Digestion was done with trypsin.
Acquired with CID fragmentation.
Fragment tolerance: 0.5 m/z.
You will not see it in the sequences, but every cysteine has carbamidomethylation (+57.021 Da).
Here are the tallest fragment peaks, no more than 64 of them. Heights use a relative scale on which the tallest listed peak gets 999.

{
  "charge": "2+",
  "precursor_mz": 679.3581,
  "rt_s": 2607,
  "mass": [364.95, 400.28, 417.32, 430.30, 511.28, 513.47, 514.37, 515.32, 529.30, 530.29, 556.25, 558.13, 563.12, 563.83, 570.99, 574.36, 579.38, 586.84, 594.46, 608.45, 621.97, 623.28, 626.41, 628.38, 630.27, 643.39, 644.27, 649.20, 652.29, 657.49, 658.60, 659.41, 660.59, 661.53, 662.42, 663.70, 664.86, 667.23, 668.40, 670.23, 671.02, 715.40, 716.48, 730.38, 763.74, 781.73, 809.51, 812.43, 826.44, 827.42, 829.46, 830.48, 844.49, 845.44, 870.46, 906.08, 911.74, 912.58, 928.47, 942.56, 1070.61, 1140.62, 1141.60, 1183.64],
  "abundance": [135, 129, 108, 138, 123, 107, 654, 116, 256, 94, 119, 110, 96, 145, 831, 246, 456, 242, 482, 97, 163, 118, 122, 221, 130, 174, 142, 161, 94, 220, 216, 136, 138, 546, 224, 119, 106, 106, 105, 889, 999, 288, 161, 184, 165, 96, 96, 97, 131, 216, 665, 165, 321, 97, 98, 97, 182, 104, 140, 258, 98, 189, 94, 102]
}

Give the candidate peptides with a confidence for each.
SLSQLNSNPELR
Est. probability: 99%

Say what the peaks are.
400.28 = y3-NH3, 417.32 = y3, 511.28 = b5-H2O, 514.37 = y4, 515.32 = y4 isotope, 529.30 = b5, 530.29 = b5 isotope, 579.38 = y10²⁺, 628.38 = y5, 643.39 = b6, 670.23 = prec-H2O²⁺, 715.40 = y6, 716.48 = y6 isotope, 730.38 = b7, 812.43 = y7-NH3, 826.44 = b8-H2O, 827.42 = b8-NH3, 829.46 = y7, 830.48 = y7 isotope, 844.49 = b8, 845.44 = b8 isotope, 942.56 = y8, 1070.61 = y9, 1140.62 = y10-NH3, 1141.60 = y10-NH3 isotope, 1183.64 = b11

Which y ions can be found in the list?
y3, y4, y5, y6, y7, y8, y9 and y10.

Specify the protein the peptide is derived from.
Prominin-1 (PROM1, O43490), residues 322 to 333.